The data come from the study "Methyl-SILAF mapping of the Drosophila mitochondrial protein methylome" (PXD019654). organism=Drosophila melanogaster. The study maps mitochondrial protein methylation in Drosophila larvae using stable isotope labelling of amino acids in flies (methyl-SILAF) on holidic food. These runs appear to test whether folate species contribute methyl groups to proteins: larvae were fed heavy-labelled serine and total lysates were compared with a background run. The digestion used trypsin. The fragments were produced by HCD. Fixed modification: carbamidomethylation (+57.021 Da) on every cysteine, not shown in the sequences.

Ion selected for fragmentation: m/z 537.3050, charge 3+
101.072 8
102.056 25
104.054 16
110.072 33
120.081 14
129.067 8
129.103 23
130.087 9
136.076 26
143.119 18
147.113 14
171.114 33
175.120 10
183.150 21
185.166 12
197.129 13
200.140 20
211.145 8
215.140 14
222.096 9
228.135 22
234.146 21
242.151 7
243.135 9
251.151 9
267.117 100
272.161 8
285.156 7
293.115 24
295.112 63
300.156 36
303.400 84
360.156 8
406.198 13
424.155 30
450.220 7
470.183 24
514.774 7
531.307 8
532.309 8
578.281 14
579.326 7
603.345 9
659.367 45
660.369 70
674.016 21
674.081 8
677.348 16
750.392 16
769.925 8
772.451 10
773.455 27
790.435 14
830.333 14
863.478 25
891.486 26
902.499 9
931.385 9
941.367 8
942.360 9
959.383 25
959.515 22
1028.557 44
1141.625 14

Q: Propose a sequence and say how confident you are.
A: AGINILHTLVQSESK
Confidence: very high

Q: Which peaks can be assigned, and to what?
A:
  147.113 y1+
  234.146 y2+
  450.220 y4+
  578.281 y5+
  677.348 y6+
  790.435 y7+
  891.486 y8+
  514.774 y9++
  1141.625 y10+
  769.925 y14++
  129.067 b2+
  242.151 b3+
  129.103 y1-H2O+
  130.087 y1-NH3+
  101.072 a2+
  531.307 prec-H2O+++
  102.056 immonium E
  110.072 immonium H

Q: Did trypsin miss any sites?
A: There are none.

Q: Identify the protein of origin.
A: EG:BACR7A4.9 protein (EG:BACR7A4.9, Q9NF72), residues 328 to 342 (shared; other genes: 2).